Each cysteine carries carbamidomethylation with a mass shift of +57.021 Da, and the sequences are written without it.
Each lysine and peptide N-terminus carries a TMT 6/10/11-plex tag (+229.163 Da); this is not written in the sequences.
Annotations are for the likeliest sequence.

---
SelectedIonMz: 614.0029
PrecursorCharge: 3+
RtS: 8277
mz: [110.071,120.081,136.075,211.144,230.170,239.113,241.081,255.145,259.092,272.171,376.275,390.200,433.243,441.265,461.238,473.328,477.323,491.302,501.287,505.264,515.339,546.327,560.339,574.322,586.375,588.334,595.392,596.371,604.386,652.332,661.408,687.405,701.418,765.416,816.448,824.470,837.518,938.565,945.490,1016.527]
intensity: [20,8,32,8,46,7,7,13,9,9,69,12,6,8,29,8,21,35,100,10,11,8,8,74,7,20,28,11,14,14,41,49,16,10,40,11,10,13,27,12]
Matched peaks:
  376.275 y1
  491.302 y2
  604.386 y3
  661.408 y4
  824.470 y5
  390.200 b1
  461.238 b2
  574.322 b3
  687.405 b4
  816.448 b5
  945.490 b6
  1016.527 b7
  586.375 y3-H2O
  433.243 a2
  546.327 a3
  241.081 int(EE-H2O)
  259.092 int(EE)
  136.075 imm. Y
  230.170 tag ion
Possible peptides:
1. CALIEEAYGLDK, probability 99%
PTMs: only the fixed ones; Molecular formula: C76[13C]8H136N16[15N]2O25S; Error: +0.8 ppm; Intensity explained: 60%; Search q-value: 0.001; From protein: Importin subunit alpha (KPNA1, A0A0B8RTI9); Species: Sus scrofa; Measured neutral mass: 1838.987 Da; Peptide ends: one end was not made by the enzyme; Order taken from the database: none

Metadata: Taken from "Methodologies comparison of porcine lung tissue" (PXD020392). The sample is from Sus scrofa domesticus. The sample: material: lung tissue; tmt mix: control and hydrogen sulfide inhalation lung samples; fraction: fraction 4. Protease: trypsin. Fragment spectra were generated by HCD and measured on Orbitrap Fusion Lumos.